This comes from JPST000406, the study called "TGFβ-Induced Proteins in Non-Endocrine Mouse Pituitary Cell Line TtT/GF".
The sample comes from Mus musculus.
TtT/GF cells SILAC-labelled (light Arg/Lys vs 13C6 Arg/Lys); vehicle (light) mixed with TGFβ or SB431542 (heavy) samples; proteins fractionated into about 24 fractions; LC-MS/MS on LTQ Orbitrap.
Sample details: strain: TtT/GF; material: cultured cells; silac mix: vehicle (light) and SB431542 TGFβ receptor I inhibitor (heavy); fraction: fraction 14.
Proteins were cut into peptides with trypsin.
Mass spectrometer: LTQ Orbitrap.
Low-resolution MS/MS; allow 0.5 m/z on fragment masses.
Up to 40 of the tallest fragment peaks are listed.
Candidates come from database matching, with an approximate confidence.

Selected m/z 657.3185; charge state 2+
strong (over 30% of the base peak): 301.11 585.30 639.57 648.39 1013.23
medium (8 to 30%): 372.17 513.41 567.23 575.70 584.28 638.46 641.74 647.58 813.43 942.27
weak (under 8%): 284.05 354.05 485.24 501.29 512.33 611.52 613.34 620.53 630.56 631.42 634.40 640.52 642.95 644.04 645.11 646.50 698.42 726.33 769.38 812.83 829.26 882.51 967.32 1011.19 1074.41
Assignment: YHAESLQNMSK[Label:13C(6)]
Confidence: 0.99
Monoisotopic mass: 1312.6177 Da
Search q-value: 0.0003
Source protein: Protein HEXIM1 (Hexim1, Q8R409)
Location: 271-281
Taxon: Mus musculus
Precursor neutral mass: 1312.622 Da
Matched peaks: y4 at 485.24 | y5 at 613.34 | y6 at 726.33 | y7 at 813.43 | y8 at 942.27 | y9 at 1013.23 | y10^2+ at 575.70 | b2 at 301.11 | b3 at 372.17 | b4 at 501.29 | b7 at 829.26 | b9 at 1074.41 | precursor-H2O^2+ at 648.39